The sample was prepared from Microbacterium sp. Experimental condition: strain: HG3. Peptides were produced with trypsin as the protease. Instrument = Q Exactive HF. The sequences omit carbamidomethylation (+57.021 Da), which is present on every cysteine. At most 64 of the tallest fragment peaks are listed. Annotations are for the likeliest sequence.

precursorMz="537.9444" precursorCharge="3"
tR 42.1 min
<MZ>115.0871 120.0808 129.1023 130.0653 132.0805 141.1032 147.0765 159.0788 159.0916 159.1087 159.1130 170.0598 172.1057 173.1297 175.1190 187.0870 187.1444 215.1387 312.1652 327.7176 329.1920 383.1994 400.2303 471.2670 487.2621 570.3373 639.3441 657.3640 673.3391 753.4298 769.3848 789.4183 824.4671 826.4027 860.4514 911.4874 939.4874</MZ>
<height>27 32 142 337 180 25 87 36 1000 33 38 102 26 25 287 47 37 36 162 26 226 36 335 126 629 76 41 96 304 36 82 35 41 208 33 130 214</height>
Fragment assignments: 175.12 y1, 329.19 y3, 400.23 y4, 487.26 y5, 673.34 y6, 215.14 b2, 769.38 b7, 826.40 b8, 939.49 b9, 312.17 y3-NH3, 383.20 y4-NH3, 187.14 a2, 911.49 a9, 159.09 immonium W
Peptide call: LTGREPDGLWSAPGR
Estimated probability: 99%
Chemical formula: C70H110N22O22 | Error: -3.2 ppm | Cleavages seen: 8 of 14 | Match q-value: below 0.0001 | Measured neutral mass: 1610.811 Da | Order not fixed by the main ion series: L1-T2, G3-D7, P13-G14
Likely also present: KDVPAGALAMSVAPQR (3+, m/z 537.63): 471.27 y4, 570.34 y5, 639.34 b7, 657.36 y6